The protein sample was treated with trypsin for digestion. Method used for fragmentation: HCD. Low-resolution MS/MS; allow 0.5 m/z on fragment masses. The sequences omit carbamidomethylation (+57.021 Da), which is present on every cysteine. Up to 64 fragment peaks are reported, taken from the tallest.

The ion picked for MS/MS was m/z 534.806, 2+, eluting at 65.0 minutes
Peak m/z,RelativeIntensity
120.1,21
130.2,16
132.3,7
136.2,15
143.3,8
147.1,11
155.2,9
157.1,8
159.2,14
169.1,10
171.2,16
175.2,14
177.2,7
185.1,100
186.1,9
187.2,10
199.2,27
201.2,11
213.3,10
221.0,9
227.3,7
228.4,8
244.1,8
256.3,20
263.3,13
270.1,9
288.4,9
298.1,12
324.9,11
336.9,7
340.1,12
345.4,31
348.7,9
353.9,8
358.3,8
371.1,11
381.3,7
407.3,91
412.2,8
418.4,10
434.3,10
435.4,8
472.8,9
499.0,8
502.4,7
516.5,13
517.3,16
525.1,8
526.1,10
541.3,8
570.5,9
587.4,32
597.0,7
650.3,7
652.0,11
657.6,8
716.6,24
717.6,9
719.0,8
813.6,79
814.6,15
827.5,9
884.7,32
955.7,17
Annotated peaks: 175.2 [y1 +R] | 345.4 [y3 +LG] | 587.4 [y5 +LE] | 716.6 [y6 +E] | 813.6 [y7 +P] | 407.3 [y7^2] | 884.7 [y8 +A] | 955.7 [y9 +A] | 185.1 [b2 +LA] | 256.3 [b3 +A] | 570.5 [y5-NH3] | 228.4 [a3] | 157.1 [a2 or y1-H2O] | 526.1 [precursor-H2O^2] | 717.6 [y6 13C] | 814.6 [y7 13C]
Proposed sequence: LAAPELELGR, probability 99%
Formula: C47H81N13O15; Backbone bonds with an ion: 7 of 9; From protein: Hydrolase family protein (DR_1705, Q9RTQ1); Organism: Deinococcus radiodurans; Observed mass: 1067.597 Da